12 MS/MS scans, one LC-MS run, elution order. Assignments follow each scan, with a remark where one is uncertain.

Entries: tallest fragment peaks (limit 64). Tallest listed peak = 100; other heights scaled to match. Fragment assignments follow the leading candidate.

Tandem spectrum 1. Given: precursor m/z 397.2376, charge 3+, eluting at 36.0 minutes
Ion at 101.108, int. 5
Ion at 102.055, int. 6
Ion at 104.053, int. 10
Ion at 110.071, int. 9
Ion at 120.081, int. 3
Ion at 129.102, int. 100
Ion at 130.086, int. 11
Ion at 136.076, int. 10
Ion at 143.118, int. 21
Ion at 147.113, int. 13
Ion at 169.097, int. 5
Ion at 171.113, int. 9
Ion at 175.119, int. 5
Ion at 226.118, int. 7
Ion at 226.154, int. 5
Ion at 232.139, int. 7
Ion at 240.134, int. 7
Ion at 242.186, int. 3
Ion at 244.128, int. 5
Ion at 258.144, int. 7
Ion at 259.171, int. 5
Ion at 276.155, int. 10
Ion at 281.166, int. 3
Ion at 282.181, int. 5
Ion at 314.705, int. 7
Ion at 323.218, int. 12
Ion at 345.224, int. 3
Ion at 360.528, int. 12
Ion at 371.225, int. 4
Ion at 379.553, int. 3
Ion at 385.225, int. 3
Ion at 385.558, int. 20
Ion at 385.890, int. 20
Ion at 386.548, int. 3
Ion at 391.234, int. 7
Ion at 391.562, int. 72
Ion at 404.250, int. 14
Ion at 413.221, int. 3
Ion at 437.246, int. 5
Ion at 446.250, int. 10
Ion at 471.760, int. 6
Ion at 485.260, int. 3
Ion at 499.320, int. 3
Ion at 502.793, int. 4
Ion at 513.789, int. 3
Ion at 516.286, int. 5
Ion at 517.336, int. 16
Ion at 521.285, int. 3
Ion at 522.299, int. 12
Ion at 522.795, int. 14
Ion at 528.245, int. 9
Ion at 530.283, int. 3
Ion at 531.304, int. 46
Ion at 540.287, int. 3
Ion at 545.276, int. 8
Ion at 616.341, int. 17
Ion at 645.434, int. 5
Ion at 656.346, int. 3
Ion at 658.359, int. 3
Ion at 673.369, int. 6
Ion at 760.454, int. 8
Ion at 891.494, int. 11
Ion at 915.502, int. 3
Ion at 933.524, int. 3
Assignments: 101.108 a1; 102.055 imm. E; 104.053 imm. M; 129.102 y1-H2O; 130.086 y1-NH3; 143.118 int GI-CO; 147.113 y1; 169.097 b2-NH3; 171.113 int GI; 242.186 int KI; 244.128 int DK; 258.144 y2-H2O; 259.171 y4^2; 276.155 y2; 282.181 b3-NH3; 314.705 y5-NH3^2; 323.218 y5^2; 391.234 prec-H2O^3; 391.562 prec-NH3^3; 404.250 y3; 413.221 b4-NH3; 437.246 y7-H2O^2; 446.250 y7^2; 499.320 y4-H2O; 502.793 y8^2; 513.789 b9-NH3^2; 517.336 y4; 522.299 b9^2; 522.795 y9-NH3^2; 528.245 b5-NH3; 531.304 y9^2; 545.276 b5; 645.434 y5; 656.346 b6-NH3; 673.369 b6; 760.454 y6; 891.494 y7
Best candidate: KGIMDKIKEK - 0.99
Mods: none | Precursor error: +0.8 ppm

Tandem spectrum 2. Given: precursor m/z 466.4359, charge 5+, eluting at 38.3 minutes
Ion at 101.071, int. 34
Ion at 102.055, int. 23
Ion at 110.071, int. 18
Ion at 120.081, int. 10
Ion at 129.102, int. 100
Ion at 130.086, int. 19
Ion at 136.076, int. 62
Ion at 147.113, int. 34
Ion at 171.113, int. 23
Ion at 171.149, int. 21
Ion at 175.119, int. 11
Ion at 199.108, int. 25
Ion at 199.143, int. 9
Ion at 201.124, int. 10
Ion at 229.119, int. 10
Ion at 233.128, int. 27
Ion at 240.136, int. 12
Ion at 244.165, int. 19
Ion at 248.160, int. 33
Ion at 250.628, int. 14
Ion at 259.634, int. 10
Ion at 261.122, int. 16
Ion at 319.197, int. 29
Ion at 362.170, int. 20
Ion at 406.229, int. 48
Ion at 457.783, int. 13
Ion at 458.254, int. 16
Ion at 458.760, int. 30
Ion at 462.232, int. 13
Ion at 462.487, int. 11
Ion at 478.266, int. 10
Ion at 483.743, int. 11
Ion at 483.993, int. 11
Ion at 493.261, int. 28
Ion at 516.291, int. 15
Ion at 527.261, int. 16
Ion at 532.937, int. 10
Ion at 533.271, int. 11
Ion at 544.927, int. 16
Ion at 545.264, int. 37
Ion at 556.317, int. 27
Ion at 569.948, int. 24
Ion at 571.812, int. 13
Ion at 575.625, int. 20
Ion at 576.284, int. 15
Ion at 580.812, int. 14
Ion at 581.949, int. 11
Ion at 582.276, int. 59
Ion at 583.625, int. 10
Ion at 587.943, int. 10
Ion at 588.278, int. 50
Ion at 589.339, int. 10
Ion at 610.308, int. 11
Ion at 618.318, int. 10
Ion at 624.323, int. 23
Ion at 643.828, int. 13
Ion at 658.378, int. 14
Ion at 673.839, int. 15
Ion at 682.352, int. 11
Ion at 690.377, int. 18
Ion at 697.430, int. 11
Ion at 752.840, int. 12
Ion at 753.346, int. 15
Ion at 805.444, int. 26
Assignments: 101.071 imm. Q; 110.071 imm. H; 129.102 y1-H2O; 130.086 y1-NH3; 136.076 imm. Y; 147.113 y1; 171.113 a2; 199.108 b2; 248.160 y2; 319.197 y3; 362.170 b3; 406.229 y4; 493.261 y5; 527.261 b14^3; 569.948 b15^3
Best candidate: TPYPSPNIHGHHLQQQSSATK - 0.90
Mods: none | Precursor error: +1.0 ppm

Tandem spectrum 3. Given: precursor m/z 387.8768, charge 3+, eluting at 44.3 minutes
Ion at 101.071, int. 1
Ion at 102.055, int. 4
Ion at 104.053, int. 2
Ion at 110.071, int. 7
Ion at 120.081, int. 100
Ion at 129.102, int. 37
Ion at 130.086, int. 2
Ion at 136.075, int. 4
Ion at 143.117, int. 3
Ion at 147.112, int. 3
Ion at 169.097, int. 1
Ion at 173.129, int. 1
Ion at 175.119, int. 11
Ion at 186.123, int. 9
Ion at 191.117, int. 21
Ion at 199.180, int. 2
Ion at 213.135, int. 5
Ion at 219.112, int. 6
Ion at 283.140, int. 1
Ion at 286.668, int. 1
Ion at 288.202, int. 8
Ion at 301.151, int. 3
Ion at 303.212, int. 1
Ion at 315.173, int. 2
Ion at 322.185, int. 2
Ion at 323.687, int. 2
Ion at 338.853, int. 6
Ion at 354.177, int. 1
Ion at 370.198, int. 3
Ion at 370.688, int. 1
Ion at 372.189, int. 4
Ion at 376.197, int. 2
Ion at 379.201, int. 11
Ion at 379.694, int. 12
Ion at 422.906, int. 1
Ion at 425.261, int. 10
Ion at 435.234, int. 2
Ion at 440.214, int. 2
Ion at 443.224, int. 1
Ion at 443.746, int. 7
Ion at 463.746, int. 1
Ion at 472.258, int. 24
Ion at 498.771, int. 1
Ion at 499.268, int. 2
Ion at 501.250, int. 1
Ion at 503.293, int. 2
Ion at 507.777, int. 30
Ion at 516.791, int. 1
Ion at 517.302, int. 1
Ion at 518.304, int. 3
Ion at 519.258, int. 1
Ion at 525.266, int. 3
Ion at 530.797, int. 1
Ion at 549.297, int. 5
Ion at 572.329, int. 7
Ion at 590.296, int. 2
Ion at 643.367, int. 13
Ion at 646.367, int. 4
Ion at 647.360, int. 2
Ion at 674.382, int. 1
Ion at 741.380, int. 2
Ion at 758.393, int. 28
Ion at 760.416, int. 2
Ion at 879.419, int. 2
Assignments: 110.071 imm. H; 120.081 imm. F; 175.119 y1; 186.123 int GK; 191.117 a2; 213.135 y3^2; 219.112 b2; 286.668 y4^2; 288.202 y2; 301.151 int GKD; 315.173 y8^3; 322.185 y5^2; 338.853 y9^3; 372.189 int AGKD; 425.261 y3; 435.234 y7-NH3^2; 443.746 y7^2; 463.746 y8-NH3^2; 472.258 y8^2; 498.771 y9-H2O^2; 499.268 y9-NH3^2; 507.777 y9^2; 519.258 b5; 572.329 y4; 590.296 b6; 643.367 y5; 758.393 y6
Best candidate: FAGKDAFHLR - 0.99
Mods: none | Precursor error: -0.4 ppm

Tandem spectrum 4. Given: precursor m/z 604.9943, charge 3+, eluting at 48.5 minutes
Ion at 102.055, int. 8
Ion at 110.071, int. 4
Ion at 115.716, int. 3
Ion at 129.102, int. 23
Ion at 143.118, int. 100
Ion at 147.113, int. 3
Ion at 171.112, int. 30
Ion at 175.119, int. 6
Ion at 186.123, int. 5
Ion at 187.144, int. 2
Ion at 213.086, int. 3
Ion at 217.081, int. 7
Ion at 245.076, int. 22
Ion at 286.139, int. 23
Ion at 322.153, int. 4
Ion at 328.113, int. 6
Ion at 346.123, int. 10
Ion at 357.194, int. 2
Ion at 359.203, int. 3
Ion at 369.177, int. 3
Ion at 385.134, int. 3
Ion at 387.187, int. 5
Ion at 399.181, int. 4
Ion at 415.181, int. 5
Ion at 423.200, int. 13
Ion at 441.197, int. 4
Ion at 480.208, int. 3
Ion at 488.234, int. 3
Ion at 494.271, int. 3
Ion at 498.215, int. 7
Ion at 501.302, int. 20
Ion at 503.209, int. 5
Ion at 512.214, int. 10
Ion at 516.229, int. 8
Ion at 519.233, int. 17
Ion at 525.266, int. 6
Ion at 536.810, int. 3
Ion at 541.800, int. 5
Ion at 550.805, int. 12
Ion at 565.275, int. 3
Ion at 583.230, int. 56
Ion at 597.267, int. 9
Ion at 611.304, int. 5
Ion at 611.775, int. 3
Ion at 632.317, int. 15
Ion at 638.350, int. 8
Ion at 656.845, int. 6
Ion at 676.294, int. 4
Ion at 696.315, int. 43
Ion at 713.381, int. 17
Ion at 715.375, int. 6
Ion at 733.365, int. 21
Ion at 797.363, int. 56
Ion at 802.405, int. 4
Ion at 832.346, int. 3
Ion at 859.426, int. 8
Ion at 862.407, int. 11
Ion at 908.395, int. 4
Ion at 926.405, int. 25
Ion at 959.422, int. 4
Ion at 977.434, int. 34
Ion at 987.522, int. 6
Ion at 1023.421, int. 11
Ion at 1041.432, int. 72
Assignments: 102.055 imm. E; 129.102 y1-H2O; 147.113 y1; 357.194 y7^2; 501.302 y5; 541.800 b11-H2O^2; 550.805 b11^2; 656.845 b13^2; 713.381 y7; 715.375 b7; 802.405 b8; 859.426 b9; 987.522 b10
Best candidate: SASREIASGKIPDPGSLK - 0.90
Mods: none | Precursor error: -7.2 ppm

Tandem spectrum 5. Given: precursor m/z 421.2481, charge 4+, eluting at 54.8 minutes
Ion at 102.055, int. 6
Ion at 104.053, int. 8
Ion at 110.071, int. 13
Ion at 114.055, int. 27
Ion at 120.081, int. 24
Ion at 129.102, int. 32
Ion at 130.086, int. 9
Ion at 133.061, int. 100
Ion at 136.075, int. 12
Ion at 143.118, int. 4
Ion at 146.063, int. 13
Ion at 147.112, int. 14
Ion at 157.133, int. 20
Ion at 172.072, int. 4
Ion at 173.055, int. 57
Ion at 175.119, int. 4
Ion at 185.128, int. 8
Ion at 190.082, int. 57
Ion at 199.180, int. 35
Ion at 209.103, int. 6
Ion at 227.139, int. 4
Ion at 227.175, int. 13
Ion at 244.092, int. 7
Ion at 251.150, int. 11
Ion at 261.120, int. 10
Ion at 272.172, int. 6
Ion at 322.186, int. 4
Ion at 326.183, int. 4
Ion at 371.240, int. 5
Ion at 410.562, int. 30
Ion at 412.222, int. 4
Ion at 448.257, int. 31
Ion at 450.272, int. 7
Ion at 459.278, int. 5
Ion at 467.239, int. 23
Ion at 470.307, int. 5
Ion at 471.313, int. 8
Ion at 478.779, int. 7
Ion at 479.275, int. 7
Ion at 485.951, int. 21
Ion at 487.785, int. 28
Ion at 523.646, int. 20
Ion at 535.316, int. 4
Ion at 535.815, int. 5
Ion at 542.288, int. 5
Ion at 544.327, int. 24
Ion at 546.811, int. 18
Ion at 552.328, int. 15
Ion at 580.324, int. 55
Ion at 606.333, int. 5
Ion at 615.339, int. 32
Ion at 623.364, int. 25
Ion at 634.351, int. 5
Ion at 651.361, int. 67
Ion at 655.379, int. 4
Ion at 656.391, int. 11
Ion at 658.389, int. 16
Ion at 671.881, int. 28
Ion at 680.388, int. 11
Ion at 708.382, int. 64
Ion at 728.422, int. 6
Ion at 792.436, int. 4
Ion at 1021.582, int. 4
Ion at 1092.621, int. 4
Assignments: 110.071 imm. H; 114.055 b1; 120.081 imm. F; 129.102 y1-H2O; 130.086 y1-NH3; 147.112 y1; 227.139 b2; 322.186 int LHA; 410.562 y11^3; 448.257 y12^3; 485.951 y13^3; 523.646 y14^3; 546.811 y10^2; 606.333 y11-H2O^2; 615.339 y11^2; 671.881 y12^2; 728.422 y13^2; 792.436 y7; 1021.582 y9; 1092.621 y10
Best candidate: (ac)-ALILHATKANKNAFK - 0.99
Mods: acetylation on the N-terminus | Precursor error: -2.5 ppm

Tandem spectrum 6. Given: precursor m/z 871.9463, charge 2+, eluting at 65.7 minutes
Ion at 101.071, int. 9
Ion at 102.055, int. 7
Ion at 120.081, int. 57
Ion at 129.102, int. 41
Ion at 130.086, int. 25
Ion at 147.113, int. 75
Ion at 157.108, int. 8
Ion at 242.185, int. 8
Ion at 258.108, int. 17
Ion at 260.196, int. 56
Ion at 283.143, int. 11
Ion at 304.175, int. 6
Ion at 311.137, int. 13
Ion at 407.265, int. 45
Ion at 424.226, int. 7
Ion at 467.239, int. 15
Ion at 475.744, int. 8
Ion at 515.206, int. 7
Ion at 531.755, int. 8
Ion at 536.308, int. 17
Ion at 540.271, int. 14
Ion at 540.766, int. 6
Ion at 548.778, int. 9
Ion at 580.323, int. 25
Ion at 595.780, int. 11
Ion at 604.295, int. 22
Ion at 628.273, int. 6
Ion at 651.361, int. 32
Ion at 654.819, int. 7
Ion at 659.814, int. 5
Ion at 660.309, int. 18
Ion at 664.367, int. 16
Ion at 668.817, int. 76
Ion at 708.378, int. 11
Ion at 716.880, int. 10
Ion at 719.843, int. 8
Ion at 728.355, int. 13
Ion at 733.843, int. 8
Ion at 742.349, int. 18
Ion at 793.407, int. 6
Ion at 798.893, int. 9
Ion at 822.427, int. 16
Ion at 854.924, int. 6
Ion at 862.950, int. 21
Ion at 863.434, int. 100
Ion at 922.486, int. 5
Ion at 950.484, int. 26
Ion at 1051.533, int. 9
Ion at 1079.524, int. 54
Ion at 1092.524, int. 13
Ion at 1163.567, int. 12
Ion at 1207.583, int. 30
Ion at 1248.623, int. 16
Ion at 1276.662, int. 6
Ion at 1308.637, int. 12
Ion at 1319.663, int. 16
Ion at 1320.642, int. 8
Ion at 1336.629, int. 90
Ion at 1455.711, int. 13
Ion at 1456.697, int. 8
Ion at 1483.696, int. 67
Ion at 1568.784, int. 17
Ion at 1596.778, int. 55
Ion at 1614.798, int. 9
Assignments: 101.071 imm. Q; 102.055 imm. E; 120.081 imm. F; 129.102 y1-H2O; 130.086 y1-NH3; 147.113 y1; 242.185 y2-H2O; 258.108 int QE; 260.196 y2; 283.143 int FY-CO; 304.175 b2; 311.137 int FY; 407.265 y3; 424.226 int FYL; 467.239 b3; 475.744 b8^2; 515.206 int QEQE; 531.755 b9-NH3^2; 536.308 y4; 540.271 b9^2; 580.323 b4; 595.780 b10-NH3^2; 604.295 b10^2; 651.361 b5; 659.814 b11-H2O^2; 660.309 b11-NH3^2; 664.367 y5; 668.817 b11^2; 708.378 b6; 733.843 b12-NH3^2; 742.349 b12^2; 793.407 y6; 798.893 b13^2; 822.427 b7; 863.434 prec-NH3^2; 922.486 a8; 950.484 b8; 1051.533 a9; 1079.524 b9; 1092.524 y9; 1163.567 y10; 1207.583 b10; 1276.662 y11; 1308.637 a11; 1336.629 b11; 1483.696 b12; 1568.784 y13-H2O; 1596.778 b13
Best candidate: RFYLAGNQEQEFLK - 0.99
Mods: none | Precursor error: -0.4 ppm

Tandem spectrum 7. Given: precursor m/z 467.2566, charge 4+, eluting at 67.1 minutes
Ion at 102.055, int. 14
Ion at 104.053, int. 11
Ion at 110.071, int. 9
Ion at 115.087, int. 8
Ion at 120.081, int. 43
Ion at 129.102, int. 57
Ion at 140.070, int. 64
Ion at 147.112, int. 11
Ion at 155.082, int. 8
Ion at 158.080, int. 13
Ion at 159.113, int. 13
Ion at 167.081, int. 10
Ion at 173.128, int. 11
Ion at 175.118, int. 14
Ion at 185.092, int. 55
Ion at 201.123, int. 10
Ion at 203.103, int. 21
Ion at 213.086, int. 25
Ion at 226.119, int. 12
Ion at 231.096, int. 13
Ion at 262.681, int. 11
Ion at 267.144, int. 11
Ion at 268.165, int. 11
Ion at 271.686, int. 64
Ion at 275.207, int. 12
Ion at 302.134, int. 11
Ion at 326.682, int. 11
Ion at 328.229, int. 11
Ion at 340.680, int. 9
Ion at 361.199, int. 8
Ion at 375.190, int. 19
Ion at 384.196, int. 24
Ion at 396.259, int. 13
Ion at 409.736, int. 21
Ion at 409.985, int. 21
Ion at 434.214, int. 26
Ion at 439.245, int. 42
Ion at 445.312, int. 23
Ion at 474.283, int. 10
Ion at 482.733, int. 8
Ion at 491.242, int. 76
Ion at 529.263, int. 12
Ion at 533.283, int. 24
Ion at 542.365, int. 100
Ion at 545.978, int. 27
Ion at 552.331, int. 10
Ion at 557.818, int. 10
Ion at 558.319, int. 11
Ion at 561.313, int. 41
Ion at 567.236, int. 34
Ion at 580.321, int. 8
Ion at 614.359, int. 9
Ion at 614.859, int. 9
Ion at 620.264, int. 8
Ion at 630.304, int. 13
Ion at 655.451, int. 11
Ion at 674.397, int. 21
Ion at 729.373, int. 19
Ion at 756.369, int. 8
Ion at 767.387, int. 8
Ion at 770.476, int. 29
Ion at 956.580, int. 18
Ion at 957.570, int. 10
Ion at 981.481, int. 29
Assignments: 102.055 a1; 110.071 imm. H; 120.081 imm. F; 129.102 y1-H2O; 147.112 y1; 203.103 a2; 213.086 b2-H2O; 231.096 b2; 268.165 int LPG; 271.686 y5^2; 275.207 y2; 302.134 int SVD; 328.229 y6^2; 396.259 int PGLK; 409.736 y15^4; 409.985 y15^4+i; 434.214 int PQAH; 445.312 y4; 533.283 int PQAHV; 542.365 y5; 545.978 y15^3; 552.331 y10^2; 655.451 y6; 770.476 y7; 956.580 y9
Best candidate: ETPQAHVFSVDLPGLKK - 0.99
Mods: none | Precursor error: -4.0 ppm

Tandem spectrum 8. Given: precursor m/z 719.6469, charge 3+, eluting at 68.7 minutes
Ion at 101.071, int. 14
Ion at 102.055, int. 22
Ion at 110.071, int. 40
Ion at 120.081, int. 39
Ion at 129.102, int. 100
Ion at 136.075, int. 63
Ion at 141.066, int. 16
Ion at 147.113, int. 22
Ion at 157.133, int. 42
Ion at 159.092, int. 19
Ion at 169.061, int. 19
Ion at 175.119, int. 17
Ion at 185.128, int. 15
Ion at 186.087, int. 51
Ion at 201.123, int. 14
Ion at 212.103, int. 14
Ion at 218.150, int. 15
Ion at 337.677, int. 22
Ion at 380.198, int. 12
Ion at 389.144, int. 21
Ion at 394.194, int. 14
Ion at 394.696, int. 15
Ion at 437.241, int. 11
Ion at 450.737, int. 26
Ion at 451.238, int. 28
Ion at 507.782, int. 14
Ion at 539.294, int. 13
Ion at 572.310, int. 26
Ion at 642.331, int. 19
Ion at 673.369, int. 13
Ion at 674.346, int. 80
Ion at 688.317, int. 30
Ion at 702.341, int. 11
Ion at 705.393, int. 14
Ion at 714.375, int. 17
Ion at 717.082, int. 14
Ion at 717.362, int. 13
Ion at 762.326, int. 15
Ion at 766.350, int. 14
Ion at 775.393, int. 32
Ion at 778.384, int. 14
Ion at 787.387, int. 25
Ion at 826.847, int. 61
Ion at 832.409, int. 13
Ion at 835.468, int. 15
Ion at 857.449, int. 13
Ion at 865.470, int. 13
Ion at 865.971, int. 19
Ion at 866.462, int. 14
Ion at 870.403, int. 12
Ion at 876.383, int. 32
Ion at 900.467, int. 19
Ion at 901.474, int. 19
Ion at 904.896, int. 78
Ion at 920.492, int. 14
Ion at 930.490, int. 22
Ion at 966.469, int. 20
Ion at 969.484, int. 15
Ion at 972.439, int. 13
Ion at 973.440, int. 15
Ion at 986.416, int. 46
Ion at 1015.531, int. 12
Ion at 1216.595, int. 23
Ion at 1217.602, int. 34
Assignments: 101.071 imm. Q; 102.055 imm. E; 129.102 y1-H2O; 136.075 imm. Y; 147.113 y1; 159.092 imm. W; 169.061 b2-NH3; 186.087 b2; 201.123 y2-NH3; 218.150 y2; 389.144 b4-NH3; 762.326 y11^2; 826.847 y12^2; 832.409 y6; 876.383 y13^2; 904.896 y14^2; 986.416 y15^2
Best candidate: ANYGVEEMC(cam)RDQWNWAK - 0.99
Mods: carbamidomethylation on C9 | Precursor error: -0.7 ppm
Probably co-isolated: ALNDHHVLLEGTLLKPNMVTPGSQSAK (4+), giving 185.128 b2; 674.346 y7; 688.317 b6; 775.393 y8; 787.387 b7; 900.467 b8; 1216.595 y12

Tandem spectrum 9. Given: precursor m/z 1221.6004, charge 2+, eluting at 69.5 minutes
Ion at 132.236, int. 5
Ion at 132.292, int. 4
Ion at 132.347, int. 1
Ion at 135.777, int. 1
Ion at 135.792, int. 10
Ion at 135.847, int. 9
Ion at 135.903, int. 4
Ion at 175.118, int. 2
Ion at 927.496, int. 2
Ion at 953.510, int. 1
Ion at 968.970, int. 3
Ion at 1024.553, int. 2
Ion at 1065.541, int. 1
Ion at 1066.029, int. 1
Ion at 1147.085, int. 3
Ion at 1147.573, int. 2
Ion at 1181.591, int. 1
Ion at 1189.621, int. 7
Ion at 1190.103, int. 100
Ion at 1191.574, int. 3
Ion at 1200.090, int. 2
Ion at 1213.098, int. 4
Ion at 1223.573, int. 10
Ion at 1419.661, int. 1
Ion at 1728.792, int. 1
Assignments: 175.118 y1; 953.510 y9; 1024.553 y10; 1213.098 prec-NH3^2
Best candidate: (ac)-AAEM(ox)ERESLITEAPNAPVTAQR - 0.60 or something else - 0.40

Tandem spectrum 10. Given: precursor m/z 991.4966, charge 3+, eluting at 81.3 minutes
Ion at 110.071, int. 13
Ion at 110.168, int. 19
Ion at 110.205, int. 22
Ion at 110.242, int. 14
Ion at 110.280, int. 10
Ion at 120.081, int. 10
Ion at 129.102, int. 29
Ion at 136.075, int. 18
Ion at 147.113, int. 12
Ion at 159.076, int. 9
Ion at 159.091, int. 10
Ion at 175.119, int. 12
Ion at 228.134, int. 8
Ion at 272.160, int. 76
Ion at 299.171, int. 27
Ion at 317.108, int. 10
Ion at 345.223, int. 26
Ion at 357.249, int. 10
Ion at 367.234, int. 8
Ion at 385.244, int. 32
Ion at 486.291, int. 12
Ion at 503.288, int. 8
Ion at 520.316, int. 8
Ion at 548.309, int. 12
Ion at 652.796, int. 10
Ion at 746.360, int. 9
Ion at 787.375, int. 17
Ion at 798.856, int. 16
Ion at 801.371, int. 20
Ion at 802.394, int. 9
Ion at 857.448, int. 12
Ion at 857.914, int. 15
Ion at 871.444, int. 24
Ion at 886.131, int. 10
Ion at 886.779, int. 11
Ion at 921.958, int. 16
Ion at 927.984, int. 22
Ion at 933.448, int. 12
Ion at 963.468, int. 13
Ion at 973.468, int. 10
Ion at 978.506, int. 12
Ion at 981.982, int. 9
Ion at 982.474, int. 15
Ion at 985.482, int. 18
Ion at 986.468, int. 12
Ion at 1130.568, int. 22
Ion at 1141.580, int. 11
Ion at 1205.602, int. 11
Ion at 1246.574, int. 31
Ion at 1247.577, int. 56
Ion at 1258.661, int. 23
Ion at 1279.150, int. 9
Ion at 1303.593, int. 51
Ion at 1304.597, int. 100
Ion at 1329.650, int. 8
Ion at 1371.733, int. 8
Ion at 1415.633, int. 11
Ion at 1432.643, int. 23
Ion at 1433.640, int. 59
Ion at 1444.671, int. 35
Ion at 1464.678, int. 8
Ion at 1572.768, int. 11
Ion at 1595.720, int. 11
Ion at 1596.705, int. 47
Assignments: 110.071 imm. H; 120.081 imm. F; 129.102 y1-H2O; 136.075 imm. Y; 147.113 y1; 317.108 b3; 801.371 b14^2; 857.914 b15^2; 886.131 y23^3; 921.958 b16^2; 985.482 prec-H2O^3; 1130.568 y10; 1258.661 y11; 1279.150 y22^2; 1371.733 y12; 1464.678 b13
Best candidate: SNDVYLPRDEAFGHLKSSDFLTYGLK - 0.90
Mods: none | Precursor error: -1.2 ppm

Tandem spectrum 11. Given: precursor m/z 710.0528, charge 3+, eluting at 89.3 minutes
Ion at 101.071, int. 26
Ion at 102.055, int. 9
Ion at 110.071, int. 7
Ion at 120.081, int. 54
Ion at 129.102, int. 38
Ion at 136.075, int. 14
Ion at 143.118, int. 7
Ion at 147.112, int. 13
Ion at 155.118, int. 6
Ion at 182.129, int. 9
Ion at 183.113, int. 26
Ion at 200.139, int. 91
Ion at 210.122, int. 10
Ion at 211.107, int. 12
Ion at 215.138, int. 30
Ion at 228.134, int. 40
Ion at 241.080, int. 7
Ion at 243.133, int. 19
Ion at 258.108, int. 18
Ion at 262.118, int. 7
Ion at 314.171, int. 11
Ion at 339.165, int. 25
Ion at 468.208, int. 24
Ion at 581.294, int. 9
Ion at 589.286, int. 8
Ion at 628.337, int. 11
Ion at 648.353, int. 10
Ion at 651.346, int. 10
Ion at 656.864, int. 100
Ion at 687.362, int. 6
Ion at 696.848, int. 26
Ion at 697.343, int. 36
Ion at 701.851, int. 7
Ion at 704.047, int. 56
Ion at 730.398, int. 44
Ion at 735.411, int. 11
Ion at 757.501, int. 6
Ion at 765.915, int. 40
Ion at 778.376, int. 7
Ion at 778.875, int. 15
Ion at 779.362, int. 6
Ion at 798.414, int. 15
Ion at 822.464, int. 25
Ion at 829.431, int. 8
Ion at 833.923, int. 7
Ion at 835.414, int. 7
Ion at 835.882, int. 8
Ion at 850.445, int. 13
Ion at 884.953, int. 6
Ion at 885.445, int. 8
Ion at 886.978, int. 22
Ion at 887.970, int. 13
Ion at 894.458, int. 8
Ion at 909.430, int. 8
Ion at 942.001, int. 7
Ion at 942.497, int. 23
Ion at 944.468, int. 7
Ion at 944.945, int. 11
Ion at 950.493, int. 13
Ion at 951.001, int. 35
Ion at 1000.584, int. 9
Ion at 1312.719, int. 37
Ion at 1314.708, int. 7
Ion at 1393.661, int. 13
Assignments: 101.071 a1; 102.055 imm. E; 120.081 imm. F; 129.102 y1-H2O; 147.112 y1; 200.139 a2; 210.122 b2-H2O; 211.107 b2-NH3; 215.138 int EL-CO; 228.134 b2; 243.133 int EL; 258.108 int QE; 314.171 int ELA; 339.165 b3-NH3; 468.208 b4-NH3; 581.294 b5-NH3; 648.353 y12-NH3^2; 651.346 b6-H2O; 656.864 y12^2; 704.047 prec-H2O^3; 730.398 y13^2; 765.915 y14^2; 798.414 b7-H2O; 822.464 y15^2; 886.978 y16^2; 942.001 y17-H2O^2; 942.497 y17-NH3^2; 951.001 y17^2; 1000.584 y8; 1312.719 y12
Best candidate: QVQELAFPGSAQDVERLLK - 0.99
Mods: none | Precursor error: +1.9 ppm

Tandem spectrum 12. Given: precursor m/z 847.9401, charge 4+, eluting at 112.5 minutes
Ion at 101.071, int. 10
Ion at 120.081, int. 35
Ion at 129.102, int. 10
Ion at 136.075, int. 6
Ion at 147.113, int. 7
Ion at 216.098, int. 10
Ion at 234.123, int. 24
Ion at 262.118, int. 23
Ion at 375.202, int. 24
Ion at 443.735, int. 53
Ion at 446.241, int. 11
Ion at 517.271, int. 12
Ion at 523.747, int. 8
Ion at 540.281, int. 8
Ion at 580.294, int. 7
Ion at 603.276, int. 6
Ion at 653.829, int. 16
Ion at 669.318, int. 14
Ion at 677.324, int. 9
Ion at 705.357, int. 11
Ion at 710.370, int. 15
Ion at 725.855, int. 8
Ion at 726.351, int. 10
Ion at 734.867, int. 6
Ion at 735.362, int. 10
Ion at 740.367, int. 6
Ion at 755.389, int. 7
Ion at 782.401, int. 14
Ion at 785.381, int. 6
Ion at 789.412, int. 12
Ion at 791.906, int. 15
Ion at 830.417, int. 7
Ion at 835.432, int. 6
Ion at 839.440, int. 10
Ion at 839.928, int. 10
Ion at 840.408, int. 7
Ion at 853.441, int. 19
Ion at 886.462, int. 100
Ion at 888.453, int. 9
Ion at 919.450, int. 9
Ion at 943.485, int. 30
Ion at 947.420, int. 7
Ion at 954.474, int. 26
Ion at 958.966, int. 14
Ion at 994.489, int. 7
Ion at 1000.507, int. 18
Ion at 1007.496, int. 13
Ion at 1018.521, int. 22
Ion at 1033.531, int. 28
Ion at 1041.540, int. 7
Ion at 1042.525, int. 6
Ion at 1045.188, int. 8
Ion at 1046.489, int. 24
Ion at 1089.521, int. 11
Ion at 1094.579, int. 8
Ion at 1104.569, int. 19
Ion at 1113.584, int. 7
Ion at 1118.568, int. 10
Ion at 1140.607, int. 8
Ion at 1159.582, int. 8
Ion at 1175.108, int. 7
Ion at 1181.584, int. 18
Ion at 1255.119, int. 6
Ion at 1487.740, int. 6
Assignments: 101.071 imm. Q; 120.081 imm. F; 129.102 y1-H2O; 147.113 y1; 234.123 a2; 262.118 b2; 375.202 b3; 446.241 b4; 789.412 y8; 947.420 b9; 1046.489 b10; 1159.582 b11; 1487.740 b14
Best candidate: NFLAGSQDNVISQIPSQVQELAFLGSAQAVEK - 0.90
Mods: none | Precursor error: +0.1 ppm
Probably co-isolated: ATEGGREVLGAVGETVVEIGENMVK (3+), giving 677.324 y6; 919.450 y8; 1018.521 y9; 1140.607 b12

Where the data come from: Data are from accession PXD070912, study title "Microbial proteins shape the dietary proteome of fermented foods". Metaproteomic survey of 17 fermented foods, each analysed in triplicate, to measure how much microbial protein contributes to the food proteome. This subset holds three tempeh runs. Sample details: material: tempeh; extract: SDS lysate, S-Trap tryptic peptides. Enzyme: trypsin. Setup: Orbitrap Exploris 480, HCD.